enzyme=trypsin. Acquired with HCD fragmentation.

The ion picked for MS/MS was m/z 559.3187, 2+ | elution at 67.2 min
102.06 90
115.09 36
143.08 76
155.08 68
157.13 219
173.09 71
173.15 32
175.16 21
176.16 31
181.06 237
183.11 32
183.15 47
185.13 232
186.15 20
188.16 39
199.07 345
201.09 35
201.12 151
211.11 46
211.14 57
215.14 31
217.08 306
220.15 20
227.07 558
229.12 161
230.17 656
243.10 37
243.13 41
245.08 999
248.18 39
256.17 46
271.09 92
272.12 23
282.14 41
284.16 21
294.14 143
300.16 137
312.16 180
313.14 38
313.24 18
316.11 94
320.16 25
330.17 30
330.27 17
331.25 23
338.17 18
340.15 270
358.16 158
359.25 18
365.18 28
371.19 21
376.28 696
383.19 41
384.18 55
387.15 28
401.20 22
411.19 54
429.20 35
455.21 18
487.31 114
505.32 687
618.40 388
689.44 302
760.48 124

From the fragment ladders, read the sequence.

With m/z 559.3187 and charge 2+, the precursor has a neutral mass of 1116.623 Da.

Beginning at water plus a proton (19.018), read the y ions from the C-terminus:
y1 376.28: +357.26 = K(+229.16)
y2 505.32: +129.04 = E
y3 618.40: +113.08 = L/I
y4 689.44: +71.04 = A
y5 760.48: +71.04 = A
Mass difference, last y ion to MH+: 357.15 = unidentified residues

Here is the b series, read from the N-terminus and starting from a proton (1.007):
b2 245.08: +244.07 = a gap, perhaps D + E, or M(+15.99) + P
b3 358.16: +113.08 = L/I
b4 429.20: +71.04 = A

These steps get as far as <gap 244.07>LAALEK[TMT6plex], leaving the gaps open. L = Leu or Ile.

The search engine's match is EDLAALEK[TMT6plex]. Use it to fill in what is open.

244.07 Da is ED, whose residues add up to 244.070.
The peptide's calculated mass is 1116.623 Da.

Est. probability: 0.99
Fragment ions: y1 (376.28) | y2 (505.32) | y3 (618.40) | y4 (689.44) | y5 (760.48) | b2 (245.08) | b3 (358.16) | b4 (429.20) | y1-NH3 (359.25) | y2-H2O (487.31) | b2-H2O (227.07) | b3-H2O (340.15) | b4-H2O (411.19) | a1 (102.06) | a2 (217.08) | a3 (330.17) | a4 (401.20) | int. AA-CO (115.09) | int. AA (143.08) | int. LA-CO (157.13) | int. LA (185.13) | int. DL-CO (201.12) | int. LE-CO (215.14) | int. DL (229.12) | int. LE (243.13) | int. LAA (256.17) | int. DLA (300.16) | int. DLAA (371.19) | cleaved tag (230.17)